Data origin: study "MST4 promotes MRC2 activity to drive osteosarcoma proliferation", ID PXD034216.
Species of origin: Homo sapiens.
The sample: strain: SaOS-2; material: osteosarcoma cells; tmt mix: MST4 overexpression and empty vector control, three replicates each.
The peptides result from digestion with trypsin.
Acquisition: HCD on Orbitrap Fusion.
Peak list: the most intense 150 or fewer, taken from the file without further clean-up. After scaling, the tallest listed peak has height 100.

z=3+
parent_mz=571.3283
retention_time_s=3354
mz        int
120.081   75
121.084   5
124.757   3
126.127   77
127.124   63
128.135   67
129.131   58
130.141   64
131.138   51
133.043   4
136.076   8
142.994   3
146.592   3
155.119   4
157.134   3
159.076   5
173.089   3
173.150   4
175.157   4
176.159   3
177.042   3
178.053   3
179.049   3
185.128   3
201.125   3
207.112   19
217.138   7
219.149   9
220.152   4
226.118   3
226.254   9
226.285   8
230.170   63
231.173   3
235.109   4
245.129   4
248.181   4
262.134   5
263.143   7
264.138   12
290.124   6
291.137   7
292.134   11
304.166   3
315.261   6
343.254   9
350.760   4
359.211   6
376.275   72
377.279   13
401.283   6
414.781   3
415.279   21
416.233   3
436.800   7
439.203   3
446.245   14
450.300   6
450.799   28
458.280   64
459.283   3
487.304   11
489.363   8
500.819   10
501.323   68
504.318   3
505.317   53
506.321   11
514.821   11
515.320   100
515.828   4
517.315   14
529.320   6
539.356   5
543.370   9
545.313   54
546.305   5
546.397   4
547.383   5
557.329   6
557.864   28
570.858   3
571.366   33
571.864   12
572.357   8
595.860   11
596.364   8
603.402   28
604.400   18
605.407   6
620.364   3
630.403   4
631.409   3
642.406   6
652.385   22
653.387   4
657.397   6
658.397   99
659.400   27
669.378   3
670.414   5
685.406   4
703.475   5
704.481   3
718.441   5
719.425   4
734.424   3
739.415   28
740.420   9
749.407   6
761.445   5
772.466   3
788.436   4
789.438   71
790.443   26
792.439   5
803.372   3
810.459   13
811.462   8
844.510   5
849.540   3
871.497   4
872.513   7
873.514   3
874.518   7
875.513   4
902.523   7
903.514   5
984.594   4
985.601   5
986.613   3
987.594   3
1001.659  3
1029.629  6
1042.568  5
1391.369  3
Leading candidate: (tmt)-ESVLMLASFEK(tmt) 0.99
Monoisotopic mass: 1710.9632 Da
Intensity explained: 56%
Peaks accounted for: 658.397 b4 | 126.127 reporter | 120.081 imm. F | 376.275 y1 | 789.438 b5 | 128.135 reporter | 130.141 reporter | 127.124 reporter | 230.170 whole tag | 129.131 reporter | 545.313 b3 | 505.317 y2 | 131.138 reporter | 739.415 y4 | 659.400 b4 13C | 790.443 b5 13C | 652.385 y3 | 446.245 b2 | 517.315 a3 | 377.279 y1 13C | 810.459 y5 | 487.304 y2-18 | 506.321 y2 13C | 740.420 y4 13C | 811.462 y5 13C | 902.523 b6 | 359.211 b1 | 792.439 y5-18 | 121.084 imm. F 13C | 761.445 a5 | 653.387 y3 13C | 630.403 a4 | 231.173 whole tag 13C | 631.409 a4 13C